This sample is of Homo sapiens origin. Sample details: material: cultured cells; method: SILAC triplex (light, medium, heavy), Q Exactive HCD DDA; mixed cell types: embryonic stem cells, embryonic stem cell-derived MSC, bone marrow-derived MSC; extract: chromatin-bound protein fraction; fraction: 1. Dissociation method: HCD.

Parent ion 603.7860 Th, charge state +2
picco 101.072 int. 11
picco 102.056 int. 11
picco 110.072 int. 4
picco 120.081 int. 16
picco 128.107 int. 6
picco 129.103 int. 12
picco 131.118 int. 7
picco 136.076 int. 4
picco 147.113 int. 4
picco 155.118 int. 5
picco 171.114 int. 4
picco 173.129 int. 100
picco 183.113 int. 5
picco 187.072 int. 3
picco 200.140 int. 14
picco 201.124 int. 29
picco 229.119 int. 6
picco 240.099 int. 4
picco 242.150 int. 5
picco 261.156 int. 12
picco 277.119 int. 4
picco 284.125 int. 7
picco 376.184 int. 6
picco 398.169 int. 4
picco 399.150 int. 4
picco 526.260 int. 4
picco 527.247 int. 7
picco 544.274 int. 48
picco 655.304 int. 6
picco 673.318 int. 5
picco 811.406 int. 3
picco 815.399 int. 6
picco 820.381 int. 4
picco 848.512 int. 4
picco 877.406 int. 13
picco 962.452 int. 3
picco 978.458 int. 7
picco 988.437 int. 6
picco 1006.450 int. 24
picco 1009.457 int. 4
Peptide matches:
1. TVEGFEPADNK 0.99
Chemical formula: C52H79N13O20
Monoisotopic mass: 1205.5564 Da
Cleavages seen: 8 of 10
Source protein: Signal recognition particle 14 kDa protein (SRP14, P37108)
Position in protein: 45-55
Taxon: Homo sapiens
Neutral mass: 1205.557 Da
Matched peaks: 102.06 imm. E, 120.08 imm. F, 129.10 y1-H2O+, 147.11 y1+, 173.13 a2+, 183.11 b2-H2O+, 187.07 internal EG, 201.12 b2+, 229.12 internal VE, 261.16 y2+, 277.12 internal FE, 284.13 internal PAD, 376.18 y3+, 398.17 internal PADN, 526.26 y5-H2O+, 527.25 y5-NH3+, 544.27 y5+, 655.30 y6-H2O+, 673.32 y6+, 820.38 y7+, 877.41 y8+, 988.44 y9-H2O+, 1006.45 y9+